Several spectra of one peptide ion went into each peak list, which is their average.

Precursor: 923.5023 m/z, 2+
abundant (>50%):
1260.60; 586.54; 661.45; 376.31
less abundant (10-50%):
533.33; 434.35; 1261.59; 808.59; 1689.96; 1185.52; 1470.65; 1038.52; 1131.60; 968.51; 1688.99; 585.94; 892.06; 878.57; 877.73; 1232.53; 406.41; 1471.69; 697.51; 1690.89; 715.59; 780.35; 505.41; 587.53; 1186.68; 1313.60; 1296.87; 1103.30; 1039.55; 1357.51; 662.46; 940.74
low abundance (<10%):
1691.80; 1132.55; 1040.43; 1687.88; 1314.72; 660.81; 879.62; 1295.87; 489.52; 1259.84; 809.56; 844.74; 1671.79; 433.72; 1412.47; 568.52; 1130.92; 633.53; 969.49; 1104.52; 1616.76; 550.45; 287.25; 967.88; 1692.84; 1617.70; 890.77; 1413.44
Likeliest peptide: (tmt)-GFVQFC(cam)YEPIK(tmt), 99%
Theoretical neutral mass: 1844.9901 Da
Bonds covered: 10 of 10
Fragment matches:
376.31  y1
489.52  y2
586.54  y3
715.59  y4
878.57  y5
1038.52  y6
1185.52  y7
1313.60  y8
287.25  b1
434.35  b2
533.33  b3
661.45  b4
808.59  b5
968.51  b6
1131.60  b7
1260.60  b8
1357.51  b9
1470.65  b10
568.52  y3-H2O
697.51  y4-H2O
1295.87  y8-H2O
406.41  a2
505.41  a3
633.53  a4
1232.53  a8
780.35  y10++ or a5
587.53  y3 isotope
662.46  b4 isotope
809.56  b5 isotope
879.62  y5 isotope
969.49  b6 isotope
1039.55  y6 isotope
1132.55  b7 isotope
1186.68  y7 isotope
1261.59  b8 isotope
1314.72  y8 isotope
1471.69  b10 isotope

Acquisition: The sample comes from Zea mays. Fragmentation used: CID. The fragment scans are low resolution (about ±0.5 m/z).